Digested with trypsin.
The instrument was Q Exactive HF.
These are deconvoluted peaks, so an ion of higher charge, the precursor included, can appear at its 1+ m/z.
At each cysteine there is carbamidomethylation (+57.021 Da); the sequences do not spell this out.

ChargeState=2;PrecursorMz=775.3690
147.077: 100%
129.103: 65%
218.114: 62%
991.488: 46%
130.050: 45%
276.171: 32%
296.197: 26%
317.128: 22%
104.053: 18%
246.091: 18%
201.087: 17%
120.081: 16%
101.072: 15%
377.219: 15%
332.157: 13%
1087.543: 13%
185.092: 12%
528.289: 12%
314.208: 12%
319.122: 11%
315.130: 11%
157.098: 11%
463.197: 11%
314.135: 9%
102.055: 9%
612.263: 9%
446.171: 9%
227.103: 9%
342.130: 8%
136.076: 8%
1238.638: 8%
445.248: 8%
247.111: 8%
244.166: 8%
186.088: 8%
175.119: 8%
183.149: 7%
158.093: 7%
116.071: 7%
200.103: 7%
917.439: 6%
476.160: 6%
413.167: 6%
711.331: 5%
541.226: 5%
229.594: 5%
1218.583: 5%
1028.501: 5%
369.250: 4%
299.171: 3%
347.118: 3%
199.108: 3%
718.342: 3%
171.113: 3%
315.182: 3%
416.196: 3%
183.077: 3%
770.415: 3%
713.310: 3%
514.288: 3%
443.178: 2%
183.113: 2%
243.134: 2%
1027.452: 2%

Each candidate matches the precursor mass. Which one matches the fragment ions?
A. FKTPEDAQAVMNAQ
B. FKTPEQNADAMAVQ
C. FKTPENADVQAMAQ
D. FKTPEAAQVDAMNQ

Option A, FKTPEDAQAVMNAQ. For the b and y ions, the match counts are 10 for A, 3 for B, 4 for C and 5 for D.

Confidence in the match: 99%
Ion assignments: 147.077 = y1 | 218.114 = y2 | 332.157 = y3 | 463.197 = y4 | 276.171 = b2 | 377.219 = b3 | 718.342 = b6 | 917.439 = b8 | 1087.543 = b10 | 1218.583 = b11 | 130.050 = y1-NH3 | 200.103 = y2-H2O | 201.087 = y2-NH3 | 315.130 = y3-NH3 | 446.171 = y4-NH3 | 158.093 = int(NA-CO) | 171.113 = int(AV) | 186.088 = int(NA) | 199.108 = int(TP) | 227.103 = int(PE) | 246.091 = int(MN) | 299.171 = int(QAV) | 317.128 = int(MNA) | 342.130 = int(PED) | 413.167 = int(PEDA) | 416.196 = int(AVMN) | 443.178 = int(TPED) | 541.226 = int(PEDAQ) | 612.263 = int(PEDAQA) | 101.072 = immonium Q | 102.055 = immonium E | 104.053 = immonium M | 120.081 = immonium F